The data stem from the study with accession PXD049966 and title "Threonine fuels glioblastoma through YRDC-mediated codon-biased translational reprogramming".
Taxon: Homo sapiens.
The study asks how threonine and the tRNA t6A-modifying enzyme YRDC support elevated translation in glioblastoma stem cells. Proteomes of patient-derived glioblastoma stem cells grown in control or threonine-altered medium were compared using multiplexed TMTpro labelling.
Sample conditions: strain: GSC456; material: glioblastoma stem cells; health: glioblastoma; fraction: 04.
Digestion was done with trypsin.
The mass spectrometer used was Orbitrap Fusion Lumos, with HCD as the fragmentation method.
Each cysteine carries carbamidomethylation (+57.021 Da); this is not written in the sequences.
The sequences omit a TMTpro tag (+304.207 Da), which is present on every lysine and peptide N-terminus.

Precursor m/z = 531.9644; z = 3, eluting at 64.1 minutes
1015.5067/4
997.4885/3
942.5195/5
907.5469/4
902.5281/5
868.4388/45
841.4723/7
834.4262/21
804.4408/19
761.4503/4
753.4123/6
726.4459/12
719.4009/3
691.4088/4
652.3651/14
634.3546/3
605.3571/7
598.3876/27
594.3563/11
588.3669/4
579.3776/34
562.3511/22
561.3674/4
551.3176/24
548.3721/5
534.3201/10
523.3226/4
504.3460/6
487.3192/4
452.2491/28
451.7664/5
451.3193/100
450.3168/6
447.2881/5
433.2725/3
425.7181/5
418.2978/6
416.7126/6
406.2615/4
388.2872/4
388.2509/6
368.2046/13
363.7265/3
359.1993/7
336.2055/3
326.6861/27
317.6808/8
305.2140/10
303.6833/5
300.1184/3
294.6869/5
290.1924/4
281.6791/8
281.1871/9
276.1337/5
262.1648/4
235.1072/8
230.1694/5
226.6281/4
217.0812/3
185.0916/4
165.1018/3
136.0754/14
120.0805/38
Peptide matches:
* M[Oxidation]VTTDFQK: very high, 99%
Modifications: oxidation on M1 | Monoisotopic mass: 1592.8729 Da | Precursor mass error: -1.0 ppm | Bonds covered: 7 of 7 | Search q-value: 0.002 | From protein: Proteasome subunit beta type-3 (PSMB3, P49720) | Taxon: Homo sapiens | Observed mass: 1592.871 Da | Termini: one end was not made by the enzyme | Stretches of unproven order: none
Peaks accounted for:
120.08 Imm-F
217.08 TD internal
276.13 FQ internal
281.68 y2-NH3++
290.19 y2++
305.21 tag ion
363.73 y3++
451.32 y1+
452.25 b1+
487.32 b2-CH4SO+
523.32 a2+
551.32 b2+
561.37 y2-H2O+
562.35 y2-NH3+
579.38 y2+
588.37 b3-CH4SO+
634.35 b3-H2O+
652.37 b3+
726.45 y3+
753.41 b4+
804.44 b5-CH4SO+
841.47 y4+
868.44 b5+
942.52 y5+
997.49 b6-H2O+
1015.51 b6+